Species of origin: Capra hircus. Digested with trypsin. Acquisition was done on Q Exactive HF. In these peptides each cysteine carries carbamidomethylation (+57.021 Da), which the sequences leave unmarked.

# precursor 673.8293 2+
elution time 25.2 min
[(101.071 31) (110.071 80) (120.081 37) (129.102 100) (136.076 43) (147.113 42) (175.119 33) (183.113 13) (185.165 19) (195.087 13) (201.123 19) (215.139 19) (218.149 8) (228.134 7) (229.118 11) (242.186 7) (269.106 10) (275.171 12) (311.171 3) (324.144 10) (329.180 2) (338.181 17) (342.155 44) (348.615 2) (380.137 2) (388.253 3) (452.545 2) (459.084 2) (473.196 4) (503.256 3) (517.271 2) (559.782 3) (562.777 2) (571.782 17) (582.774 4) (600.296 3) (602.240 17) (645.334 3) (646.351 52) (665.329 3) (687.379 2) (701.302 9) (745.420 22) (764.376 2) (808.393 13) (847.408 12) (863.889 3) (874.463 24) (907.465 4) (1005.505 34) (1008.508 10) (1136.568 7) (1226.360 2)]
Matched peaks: y1 +R = 175.119, y6 = 646.351, y7 +V = 745.420, y8 +E = 874.463, y9 +M = 1005.505, y9++ = 503.256, y10++ +H = 571.782, y11++ +G = 600.296, b3 +FGH = 342.155, b4 +M = 473.196, b5 +E = 602.240, b6 +V = 701.302, y10-H2O++ = 562.777, b3-H2O = 324.144, int TV-H2O = 183.113, int GH = 195.087, int TV = 201.123, int EV = 229.118, int HM = 269.106, H immonium = 110.071, F immonium = 120.081
Candidate: FGHMEVPSTVSR 0.99
Modifications: none
Elemental formula: C58H91N17O18S
Precursor mass error: -0.6 ppm
Cleavages seen: 7 of 11
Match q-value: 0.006
Neutral mass: 1345.644 Da
Residues whose order the peaks leave open: P7-S11